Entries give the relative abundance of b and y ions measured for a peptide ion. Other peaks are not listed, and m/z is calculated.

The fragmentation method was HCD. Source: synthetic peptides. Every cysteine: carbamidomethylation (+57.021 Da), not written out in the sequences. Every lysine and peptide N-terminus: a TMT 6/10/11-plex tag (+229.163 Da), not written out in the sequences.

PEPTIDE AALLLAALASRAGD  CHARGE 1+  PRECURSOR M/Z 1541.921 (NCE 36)
301.207 / 20.0 "b1", 372.244 / 39.0 "b2", 485.328 / 69.0 "b3", 505.237 / 9.0 "y5", 598.413 / 89.0 "b4", 711.497 / 91.0 "b5", 782.534 / 80.0 "b6", 831.432 / 11.0 "y9", 853.571 / 100.0 "b7", 966.655 / 34.0 "b8"
1037.692 / 30.0 "b9", 1124.724 / 13.0 "b10", 1280.825 / 12.0 "b11"

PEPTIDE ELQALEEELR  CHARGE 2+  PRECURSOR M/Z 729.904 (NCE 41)
175.119 / 100.0 "y1", 288.203 / 100.0 "y2", 359.213 / 96.0 "b1", 417.246 / 26.0 "y3", 472.297 / 44.0 "b2", 546.288 / 32.0 "y4", 600.355 / 81.0 "b3", 671.393 / 93.0 "b4", 675.331 / 8.0 "y5", 784.477 / 38.0 "b5"
788.415 / 10.0 "y6", 859.452 / 17.0 "y7", 913.519 / 33.0 "b6", 987.511 / 11.0 "y8", 1042.562 / 18.0 "b7", 1100.595 / 25.0 "y9", 1171.604 / 10.0 "b8"

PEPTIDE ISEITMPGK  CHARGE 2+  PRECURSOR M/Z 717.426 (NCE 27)
343.254 / 46.6 "b1", 376.276 / 21.9 "y1", 430.286 / 9.6 "b2", 433.297 / 8.2 "y2", 530.350 / 100.0 "y3", 559.329 / 31.5 "b3", 661.390 / 19.2 "y4", 672.413 / 32.9 "b4", 762.438 / 37.0 "y5", 773.461 / 32.9 "b5"
875.522 / 19.2 "y6", 904.501 / 39.7 "b6", 1004.565 / 5.5 "y7", 1091.597 / 35.6 "y8"

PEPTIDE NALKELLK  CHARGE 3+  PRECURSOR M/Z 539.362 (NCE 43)
344.213 / 35.0 "b1", 376.276 / 100.0 "y1", 415.250 / 30.0 "b2", 443.300 / 9.0 "b4++", 489.360 / 29.0 "y2", 507.821 / 38.0 "b5++", 528.334 / 21.0 "b3", 544.876 / 12.0 "y5++", 564.363 / 25.0 "b6++", 601.418 / 9.0 "y6++"
602.444 / 24.0 "y3", 620.905 / 14.0 "b7++", 636.936 / 9.0 "y7++", 731.486 / 77.0 "y4", 1014.635 / 2.0 "b5"

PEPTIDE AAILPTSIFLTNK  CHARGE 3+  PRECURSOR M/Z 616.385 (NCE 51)
301.207 / 20.0 "b1", 372.244 / 70.0 "b2", 376.276 / 20.0 "y1", 485.328 / 100.0 "b3", 490.319 / 16.0 "y2", 591.366 / 16.0 "y3", 598.413 / 81.0 "b4", 704.450 / 4.0 "y4", 796.513 / 2.0 "b6", 851.519 / 1.0 "y5"
883.545 / 3.0 "b7"

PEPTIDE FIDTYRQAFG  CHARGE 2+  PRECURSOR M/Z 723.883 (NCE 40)
223.108 / 25.0 "y2", 377.239 / 79.0 "b1", 422.203 / 7.0 "y4", 490.323 / 30.0 "b2", 513.284 / 25.0 "b6++", 578.305 / 12.0 "y5", 605.350 / 100.0 "b3", 706.397 / 70.0 "b4", 741.368 / 9.0 "y6", 842.416 / 82.0 "y7"
869.461 / 29.0 "b5", 957.442 / 14.0 "y8", 1070.526 / 16.0 "y9"

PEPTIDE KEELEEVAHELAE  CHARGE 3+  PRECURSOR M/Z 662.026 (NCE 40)
148.060 / 4.0 "y1", 219.098 / 4.0 "y2", 358.739 / 3.0 "b2++", 423.260 / 8.0 "b3++", 479.802 / 6.0 "b4++", 544.324 / 24.0 "b5++", 608.845 / 100.0 "b6++", 658.379 / 62.0 "b7++", 693.898 / 61.0 "b8++", 1087.640 / 2.0 "b5"
1216.682 / 4.0 "b6", 1315.751 / 1.0 "b7", 1386.788 / 2.0 "b8"

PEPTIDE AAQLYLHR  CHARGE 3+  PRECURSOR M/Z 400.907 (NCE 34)
156.593 / 4.0 "y2++", 175.119 / 45.0 "y1", 213.135 / 4.0 "y3++", 294.666 / 3.0 "y4++", 301.207 / 24.0 "b1", 312.178 / 36.0 "y2", 372.244 / 59.0 "b2", 425.262 / 64.0 "y3", 500.303 / 100.0 "b3", 588.325 / 52.0 "y4"
613.387 / 26.0 "b4", 701.409 / 12.0 "y5", 776.450 / 4.0 "b5"

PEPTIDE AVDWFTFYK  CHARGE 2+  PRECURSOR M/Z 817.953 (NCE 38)
301.207 / 48.0 "b1", 376.276 / 34.0 "y1", 400.276 / 23.0 "b2", 515.303 / 100.0 "b3", 539.339 / 25.0 "y2", 686.407 / 18.0 "y3", 701.382 / 19.0 "b4", 787.455 / 17.0 "y4", 848.450 / 12.0 "b5", 934.524 / 10.0 "y5"
949.498 / 7.0 "b6", 1096.567 / 3.0 "b7", 1120.603 / 11.0 "y6", 1235.630 / 4.0 "y7", 1259.630 / 2.0 "b8", 1334.698 / 1.0 "y8"

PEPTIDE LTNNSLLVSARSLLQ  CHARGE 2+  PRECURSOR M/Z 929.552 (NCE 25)
147.076 / 6.0 "y1", 260.160 / 6.0 "y2", 343.254 / 31.0 "b1", 444.302 / 11.0 "b2", 558.345 / 8.0 "b3", 672.388 / 6.0 "b4", 687.415 / 6.0 "y6", 699.917 / 17.0 "b11++", 743.433 / 6.0 "b12++", 759.420 / 8.0 "b5"
774.447 / 21.0 "y7", 799.975 / 29.0 "b13++", 856.517 / 100.0 "b14++", 872.504 / 9.0 "b6", 873.515 / 16.0 "y8", 985.588 / 17.0 "b7", 986.599 / 13.0 "y9", 1084.656 / 25.0 "b8", 1099.683 / 8.0 "y10", 1414.801 / 7.0 "y13"
1515.849 / 9.0 "y14"

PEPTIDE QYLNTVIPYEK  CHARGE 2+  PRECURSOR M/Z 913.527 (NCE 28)
358.229 / 25.0 "b1", 376.276 / 25.0 "y1", 505.318 / 7.0 "y2", 521.292 / 17.0 "b2", 634.376 / 17.0 "b3", 668.382 / 2.0 "y3", 748.419 / 12.0 "b4", 765.434 / 100.0 "y4", 849.467 / 20.0 "b5", 878.518 / 26.0 "y5"
948.535 / 30.0 "b6", 977.587 / 8.0 "y6", 1061.619 / 48.0 "b7", 1078.635 / 6.0 "y7", 1192.677 / 9.0 "y8", 1305.762 / 4.0 "y9", 1450.778 / 2.0 "b10", 1468.825 / 4.0 "y10"

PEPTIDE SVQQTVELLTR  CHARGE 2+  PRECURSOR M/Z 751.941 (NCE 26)
175.119 / 45.0 "y1", 276.167 / 13.0 "y2", 317.202 / 40.0 "b1", 389.251 / 7.0 "y3", 416.271 / 53.0 "b2", 502.335 / 69.0 "y4", 544.329 / 28.0 "b3", 631.377 / 13.0 "y5", 672.388 / 24.0 "b4", 773.435 / 22.0 "b5"
831.493 / 23.0 "y7", 872.504 / 23.0 "b6", 959.552 / 32.0 "y8", 1001.547 / 100.0 "b7", 1087.611 / 53.0 "y9", 1114.631 / 31.0 "b8", 1186.679 / 36.0 "y10", 1227.715 / 27.0 "b9", 1328.762 / 37.0 "b10"